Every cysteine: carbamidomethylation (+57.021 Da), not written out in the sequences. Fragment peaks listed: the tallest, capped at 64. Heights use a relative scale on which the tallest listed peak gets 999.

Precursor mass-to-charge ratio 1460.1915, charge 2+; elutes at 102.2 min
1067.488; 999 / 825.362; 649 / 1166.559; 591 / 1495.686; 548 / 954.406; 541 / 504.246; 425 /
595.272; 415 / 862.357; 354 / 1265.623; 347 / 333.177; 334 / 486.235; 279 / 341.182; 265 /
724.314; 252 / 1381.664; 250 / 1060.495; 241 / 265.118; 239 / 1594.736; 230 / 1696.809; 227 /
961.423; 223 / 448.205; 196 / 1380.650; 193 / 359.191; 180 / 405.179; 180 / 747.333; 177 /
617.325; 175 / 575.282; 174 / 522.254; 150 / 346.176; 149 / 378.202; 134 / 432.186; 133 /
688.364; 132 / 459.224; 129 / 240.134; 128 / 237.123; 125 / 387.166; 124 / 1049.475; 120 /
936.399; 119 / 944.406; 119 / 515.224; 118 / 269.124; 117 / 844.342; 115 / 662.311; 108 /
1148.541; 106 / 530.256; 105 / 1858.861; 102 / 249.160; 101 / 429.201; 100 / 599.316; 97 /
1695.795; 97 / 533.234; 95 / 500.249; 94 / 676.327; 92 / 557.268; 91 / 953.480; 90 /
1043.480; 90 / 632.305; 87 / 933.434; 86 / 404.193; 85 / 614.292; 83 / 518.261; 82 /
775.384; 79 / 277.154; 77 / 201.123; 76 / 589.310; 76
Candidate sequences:
- GTVTYIASPGNYTVDDVVLETEFDGEK (99%)
Mass error: -0.8 ppm
Intensity explained: 70%
Bonds covered: 16 of 26
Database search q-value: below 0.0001
Neutral mass: 2918.368 Da
Order not fixed by the main ion series: G1-T4, I6-N11, G25-K27
Interpreted peaks:
| m/z | ion |
|---|---|
| 201.123 | internal TV |
| 237.123 | internal TY-CO |
| 240.134 | b3-H2O |
| 249.160 | internal YI-CO |
| 265.118 | internal TY |
| 269.124 | internal PGN |
| 277.154 | internal YI |
| 333.177 | y3 |
| 341.182 | b4-H2O |
| 359.191 | b4 |
| 378.202 | internal TYI |
| 429.201 | internal VDDV |
| 432.186 | internal PGNY |
| 448.205 | y4 |
| 504.246 | b5-H2O |
| 522.254 | b5 |
| 533.234 | internal PGNYT |
| 595.272 | y5 |
| 617.325 | b6-H2O |
| 632.305 | internal PGNYTV |
| 688.364 | b7-H2O |
| 724.314 | y6 |
| 825.362 | y7 |
| 936.399 | y8-H2O |
| 954.406 | y8 |
| 1049.475 | y9-H2O |
| 1067.488 | y9 |
| 1148.541 | y10-H2O |
| 1166.559 | y10 |
| 1265.623 | y11 |
| 1380.650 | y12 |
| 1381.664 | y12+i |
| 1495.686 | y13 |
| 1594.736 | y14 |
| 1695.795 | y15 |
| 1858.861 | y16 |

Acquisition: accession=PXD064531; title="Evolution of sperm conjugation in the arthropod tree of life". Digestion: trypsin. Spectrometer: Orbitrap Fusion Lumos.